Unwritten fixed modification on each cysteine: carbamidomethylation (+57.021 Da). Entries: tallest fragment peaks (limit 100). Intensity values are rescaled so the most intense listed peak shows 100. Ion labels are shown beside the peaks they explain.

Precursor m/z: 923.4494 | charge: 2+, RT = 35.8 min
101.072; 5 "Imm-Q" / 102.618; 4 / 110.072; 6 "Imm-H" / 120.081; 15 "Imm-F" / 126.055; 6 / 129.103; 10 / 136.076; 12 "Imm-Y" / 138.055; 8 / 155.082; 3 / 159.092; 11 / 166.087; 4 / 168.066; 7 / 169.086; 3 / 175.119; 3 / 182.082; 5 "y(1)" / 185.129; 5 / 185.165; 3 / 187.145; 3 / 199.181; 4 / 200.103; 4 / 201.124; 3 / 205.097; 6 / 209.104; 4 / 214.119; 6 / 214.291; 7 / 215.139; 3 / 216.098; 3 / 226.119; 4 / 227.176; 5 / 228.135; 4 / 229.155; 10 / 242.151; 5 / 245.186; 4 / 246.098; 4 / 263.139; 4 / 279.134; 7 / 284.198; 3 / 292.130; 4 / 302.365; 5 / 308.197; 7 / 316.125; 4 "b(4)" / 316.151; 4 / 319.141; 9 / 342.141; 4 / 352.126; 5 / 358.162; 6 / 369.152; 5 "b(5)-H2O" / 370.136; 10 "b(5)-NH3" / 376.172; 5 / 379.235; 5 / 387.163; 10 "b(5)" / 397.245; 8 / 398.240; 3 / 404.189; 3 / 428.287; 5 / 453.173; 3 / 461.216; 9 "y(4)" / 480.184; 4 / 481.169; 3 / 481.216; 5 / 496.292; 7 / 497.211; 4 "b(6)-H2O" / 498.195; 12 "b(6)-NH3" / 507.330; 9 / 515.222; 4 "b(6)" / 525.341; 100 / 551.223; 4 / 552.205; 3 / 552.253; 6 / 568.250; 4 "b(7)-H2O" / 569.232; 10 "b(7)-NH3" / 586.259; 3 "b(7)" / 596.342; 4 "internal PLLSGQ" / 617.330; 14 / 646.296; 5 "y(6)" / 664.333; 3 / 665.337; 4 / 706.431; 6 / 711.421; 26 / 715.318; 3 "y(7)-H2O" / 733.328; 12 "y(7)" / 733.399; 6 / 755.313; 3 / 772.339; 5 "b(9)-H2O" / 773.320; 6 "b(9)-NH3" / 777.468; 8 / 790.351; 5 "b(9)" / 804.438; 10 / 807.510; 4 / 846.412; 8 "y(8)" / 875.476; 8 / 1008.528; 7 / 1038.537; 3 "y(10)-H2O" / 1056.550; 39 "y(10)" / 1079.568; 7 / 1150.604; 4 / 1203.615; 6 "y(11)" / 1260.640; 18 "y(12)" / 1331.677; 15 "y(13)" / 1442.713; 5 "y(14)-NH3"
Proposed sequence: GSGNAQAGFPLLSGQHAAY
Match confidence: near certain
Elemental formula: C81H120N24O26 | Calculated monoisotopic mass: 1844.8806 Da | Mass error: +2.0 ppm | Bond coverage: 11 of 18 | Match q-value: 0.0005 | Precursor neutral mass: 1844.884 Da | Termini: one end was not made by the enzyme

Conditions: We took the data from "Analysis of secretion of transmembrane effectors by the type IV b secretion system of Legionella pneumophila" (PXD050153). The biological source of the sample is Legionella pneumophila. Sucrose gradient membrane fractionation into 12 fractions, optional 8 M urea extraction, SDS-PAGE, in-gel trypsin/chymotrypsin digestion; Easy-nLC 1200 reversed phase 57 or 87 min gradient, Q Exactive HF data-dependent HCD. Digestion protease: trypsin. Ion dissociation was performed by HCD.